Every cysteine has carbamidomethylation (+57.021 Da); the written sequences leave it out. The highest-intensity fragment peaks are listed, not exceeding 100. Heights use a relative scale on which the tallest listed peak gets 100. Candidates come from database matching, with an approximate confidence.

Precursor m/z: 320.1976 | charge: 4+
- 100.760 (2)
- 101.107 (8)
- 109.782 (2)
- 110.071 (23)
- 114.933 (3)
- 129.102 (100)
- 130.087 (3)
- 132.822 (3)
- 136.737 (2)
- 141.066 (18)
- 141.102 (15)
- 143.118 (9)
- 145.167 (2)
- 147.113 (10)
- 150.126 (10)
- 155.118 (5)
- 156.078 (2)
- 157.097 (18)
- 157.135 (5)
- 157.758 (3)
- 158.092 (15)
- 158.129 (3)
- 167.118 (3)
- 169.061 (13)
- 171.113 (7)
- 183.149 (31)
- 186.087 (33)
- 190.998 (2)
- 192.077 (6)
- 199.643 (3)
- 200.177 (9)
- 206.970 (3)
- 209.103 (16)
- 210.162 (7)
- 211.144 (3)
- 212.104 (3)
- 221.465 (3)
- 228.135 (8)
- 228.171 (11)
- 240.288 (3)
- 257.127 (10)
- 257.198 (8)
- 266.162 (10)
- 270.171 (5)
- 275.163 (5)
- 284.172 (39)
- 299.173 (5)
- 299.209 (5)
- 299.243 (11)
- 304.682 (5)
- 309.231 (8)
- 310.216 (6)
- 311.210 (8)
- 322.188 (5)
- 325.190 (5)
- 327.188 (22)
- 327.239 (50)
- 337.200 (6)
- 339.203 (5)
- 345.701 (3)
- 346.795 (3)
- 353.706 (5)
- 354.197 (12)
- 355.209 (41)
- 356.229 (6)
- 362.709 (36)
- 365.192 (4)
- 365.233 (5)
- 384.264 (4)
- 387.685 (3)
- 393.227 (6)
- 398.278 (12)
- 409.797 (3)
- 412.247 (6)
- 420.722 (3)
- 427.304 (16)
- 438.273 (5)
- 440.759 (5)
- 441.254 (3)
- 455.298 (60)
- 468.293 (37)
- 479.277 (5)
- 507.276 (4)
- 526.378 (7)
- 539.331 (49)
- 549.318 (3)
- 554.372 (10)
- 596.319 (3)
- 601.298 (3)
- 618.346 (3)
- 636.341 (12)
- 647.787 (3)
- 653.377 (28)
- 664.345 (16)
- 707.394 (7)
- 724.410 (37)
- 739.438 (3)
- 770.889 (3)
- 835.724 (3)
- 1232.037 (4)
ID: KVVAGVANALAHK [0.99]
Mods: none
Calculated mass: 1276.7616 Da
Precursor mass error: -0.2 ppm
Explained intensity: 76%
Ions assigned: 101.107 is a1; 110.071 is H immonium; 129.102 is y1-H2O; 130.087 is y1-NH3; 143.118 is internal VA-CO; 147.113 is y1; 155.118 is b3-H2O(2+); 157.097 is internal GV; 158.092 is internal AN-CO; 171.113 is internal VA; 186.087 is internal AN; 199.643 is b4(2+); 200.177 is a2; 209.103 is internal AH; 210.162 is b2-H2O; 211.144 is b2-NH3; 228.135 is internal VAG; 228.171 is b2; 257.127 is internal ANA; 266.162 is y2-H2O; 270.171 is y5(2+); 275.163 is y8(3+); 284.172 is y2; 299.173 is internal NAL; 299.243 is a3; 309.231 is b3-H2O; 310.216 is b3-NH3; 322.188 is internal LAH; 327.188 is y6(2+); 327.239 is b3; 337.200 is y3-H2O; 354.197 is y7-NH3(2+); 355.209 is y3; 362.709 is y7(2+); 393.227 is internal ALAH; 398.278 is b4; 412.247 is y8(2+); 427.304 is a5; 438.273 is b5-NH3; 440.759 is y9(2+); 455.298 is b5; 468.293 is y4; 539.331 is y5; 554.372 is b6; 636.341 is y6-NH3; 653.377 is y6; 707.394 is y7-NH3; 724.410 is y7; 739.438 is b8

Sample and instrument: The sample was prepared from Homo sapiens. MS2 fragmentation method: HCD.